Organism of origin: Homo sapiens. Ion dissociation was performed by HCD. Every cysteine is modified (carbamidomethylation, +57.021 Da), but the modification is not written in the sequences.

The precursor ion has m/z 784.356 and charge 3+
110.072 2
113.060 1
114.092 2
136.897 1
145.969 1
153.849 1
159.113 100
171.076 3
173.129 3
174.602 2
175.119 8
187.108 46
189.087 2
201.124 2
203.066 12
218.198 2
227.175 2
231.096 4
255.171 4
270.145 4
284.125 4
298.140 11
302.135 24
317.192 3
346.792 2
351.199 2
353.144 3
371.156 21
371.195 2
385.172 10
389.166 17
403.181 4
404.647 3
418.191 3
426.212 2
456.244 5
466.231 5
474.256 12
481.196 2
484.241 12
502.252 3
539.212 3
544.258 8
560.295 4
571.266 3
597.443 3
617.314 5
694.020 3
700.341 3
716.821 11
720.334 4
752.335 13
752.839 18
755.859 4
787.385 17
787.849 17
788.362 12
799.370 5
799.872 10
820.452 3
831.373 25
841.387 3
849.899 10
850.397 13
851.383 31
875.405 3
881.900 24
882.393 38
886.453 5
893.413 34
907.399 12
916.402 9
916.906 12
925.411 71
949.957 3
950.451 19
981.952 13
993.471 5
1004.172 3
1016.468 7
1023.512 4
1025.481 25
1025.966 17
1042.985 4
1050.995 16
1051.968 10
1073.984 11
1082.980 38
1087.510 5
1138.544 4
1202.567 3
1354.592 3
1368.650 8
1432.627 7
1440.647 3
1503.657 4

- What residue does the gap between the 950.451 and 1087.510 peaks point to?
  A residue mass of 137.059, that of histidine (H), matches the observed gap of 137.059.

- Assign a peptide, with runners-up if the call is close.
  {"SVDSLSTSAATEDHVSM(ox)GGWAAR": "99%"}

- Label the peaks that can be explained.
    110.072 H immonium
  159.113 a2+
  171.076 internal ST-H2O
  173.129 internal SL-CO
  175.119 y1+
  187.108 b2+
  189.087 internal ST
  201.124 internal SL
  203.066 internal DS
  231.096 internal TE
  284.125 b3-H2O+
  302.135 b3+
  317.192 y3+
  371.156 b4-H2O+
  389.166 b4+
  403.181 internal DSLS
  474.256 a5+
  484.241 b5-H2O+
  502.252 b5+
  544.258 y10++
  560.295 y5+
  571.266 b6-H2O+
  617.314 y6+
  716.821 y13++
  720.334 y14-CH4SO++
  752.335 y14++
  752.839 y14++ 13C
  755.859 y15-CH4SO++
  787.385 y8-CH4SO+
  787.849 y15++
  799.370 y16-CH4SO++
  799.872 y16-CH4SO++ 13C
  831.373 y16++
  849.899 y17-CH4SO++
  850.397 y17-CH4SO++ 13C
  851.383 y8+
  881.900 y17++
  886.453 y9-CH4SO+
  893.413 y18-CH4SO++
  916.402 y18-H2O++
  916.906 y18-NH3++
  925.411 y18++
  949.957 y19-CH4SO++
  950.451 y9+
  981.952 y19++
  1016.468 y20-H2O++
  1023.512 y10-CH4SO+
  1073.984 y21-H2O++
  1082.980 y21++
  1087.510 y10+
  1138.544 y11-CH4SO+
  1432.627 y13+
  1503.657 y14+

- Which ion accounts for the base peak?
  The peak at m/z 159.113 is the ion a2+, which here means the first 2 residues (SV), charge 1+, minus CO.

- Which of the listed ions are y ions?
  y1, y3, y5, y6, y8, y9, y10, y13, y14, y15, y16, y17, y18, y19 and y21.